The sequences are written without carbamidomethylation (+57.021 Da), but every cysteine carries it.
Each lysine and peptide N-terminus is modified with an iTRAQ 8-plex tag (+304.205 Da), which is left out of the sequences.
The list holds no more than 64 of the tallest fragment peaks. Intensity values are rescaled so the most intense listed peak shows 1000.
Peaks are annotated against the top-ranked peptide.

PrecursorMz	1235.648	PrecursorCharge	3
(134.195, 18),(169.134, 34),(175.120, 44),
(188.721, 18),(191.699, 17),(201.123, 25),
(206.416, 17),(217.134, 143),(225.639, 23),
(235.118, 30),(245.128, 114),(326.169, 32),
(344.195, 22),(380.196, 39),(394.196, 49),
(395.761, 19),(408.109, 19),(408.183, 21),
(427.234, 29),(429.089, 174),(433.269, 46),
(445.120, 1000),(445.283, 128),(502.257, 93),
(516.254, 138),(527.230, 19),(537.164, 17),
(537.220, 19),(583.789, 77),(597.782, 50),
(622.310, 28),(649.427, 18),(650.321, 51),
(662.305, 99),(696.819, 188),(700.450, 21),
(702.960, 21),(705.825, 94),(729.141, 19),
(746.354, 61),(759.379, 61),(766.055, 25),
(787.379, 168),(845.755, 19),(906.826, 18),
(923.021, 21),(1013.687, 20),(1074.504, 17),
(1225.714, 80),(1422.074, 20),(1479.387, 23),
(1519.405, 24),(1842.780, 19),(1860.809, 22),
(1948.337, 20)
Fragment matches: 696.819 b(9)-H2O++, 787.379 b(4)+, 516.254 b(6)++, 662.305 b(8)++, 705.825 b(9)++, 1225.714 y(11)+, 759.379 a(4)+, 746.354 b(10)-H2O++, 650.321 b(3)+, 597.782 b(7)++, 394.196 b(4)++, 433.269 b(1)+, 175.120 y(1)+, 326.169 int. EVP, 344.195 int. PFV
What it could be:
1) QGCHPFYESVIANPFVTEVPVESLAEVLLR (confidence 0.90)
Modifications: only the fixed ones
Share of listed intensity explained: 33%
Cleavages seen: 9 of 29
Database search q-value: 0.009
Precursor neutral mass: 3703.922 Da
Order not fixed by the main ion series: G2-C3, P5-F6, V10-V19, P20-L29

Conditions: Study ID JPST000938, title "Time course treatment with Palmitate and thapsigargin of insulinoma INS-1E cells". The sample was taken from Rattus rattus. Experimental condition: material: INS-1E insulinoma cells; strain: INS-1E. Protease for the digest: trypsin. Spectra from LTQ Orbitrap Velos, fragmentation method HCD.